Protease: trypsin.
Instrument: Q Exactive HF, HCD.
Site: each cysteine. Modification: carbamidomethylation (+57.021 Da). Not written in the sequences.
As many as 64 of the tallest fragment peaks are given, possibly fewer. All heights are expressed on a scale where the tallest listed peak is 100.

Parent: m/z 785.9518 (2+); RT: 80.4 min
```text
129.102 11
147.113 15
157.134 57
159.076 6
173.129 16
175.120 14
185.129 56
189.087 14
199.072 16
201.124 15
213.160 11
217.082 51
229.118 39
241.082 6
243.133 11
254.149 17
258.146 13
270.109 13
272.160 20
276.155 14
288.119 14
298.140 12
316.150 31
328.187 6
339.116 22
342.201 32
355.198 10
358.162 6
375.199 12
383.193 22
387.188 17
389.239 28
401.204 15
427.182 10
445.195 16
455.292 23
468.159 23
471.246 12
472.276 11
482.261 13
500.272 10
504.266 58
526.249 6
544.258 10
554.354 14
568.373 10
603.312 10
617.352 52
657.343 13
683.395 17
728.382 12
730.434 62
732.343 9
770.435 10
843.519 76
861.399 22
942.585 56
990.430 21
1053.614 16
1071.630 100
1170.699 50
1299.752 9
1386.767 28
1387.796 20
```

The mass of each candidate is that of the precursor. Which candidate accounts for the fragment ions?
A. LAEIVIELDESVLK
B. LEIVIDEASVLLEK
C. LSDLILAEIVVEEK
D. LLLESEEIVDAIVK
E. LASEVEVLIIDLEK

E, that is, LASEVEVLIIDLEK. Matching b and y ions: 3 for A, 7 for B, 5 for C, 1 for D and 17 for E.

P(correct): 99%
Fragment annotation: {"1071.630": "y9", "843.519": "y7", "730.434": "y6", "504.266": "y4", "157.134": "a2", "185.129": "b2", "942.585": "y8", "617.352": "y5", "217.082": "internal SE", "1170.699": "y10", "229.118": "internal EV", "342.201": "internal EVL", "316.150": "internal SEV", "1386.767": "y12", "389.239": "y3", "383.193": "b4-H2O", "272.160": "b3", "254.149": "b3-H2O", "387.188": "internal ASEV", "445.195": "internal SEVE", "199.072": "internal SE-H2O", "1053.614": "y9-H2O", "401.204": "b4", "201.124": "internal EV-CO", "147.113": "y1", "288.119": "internal ASE", "276.155": "y2", "189.087": "internal SE-CO", "482.261": "b5-H2O", "258.146": "y2-H2O", "270.109": "internal ASE-H2O", "728.382": "b7", "471.246": "internal IDLE", "298.140": "internal SEV-H2O", "243.133": "internal LE", "213.160": "internal VL", "129.102": "y1-H2O", "472.276": "a5", "500.272": "b5", "1299.752": "y11", "328.187": "internal VEV", "159.076": "internal AS", "358.162": "internal EVE"}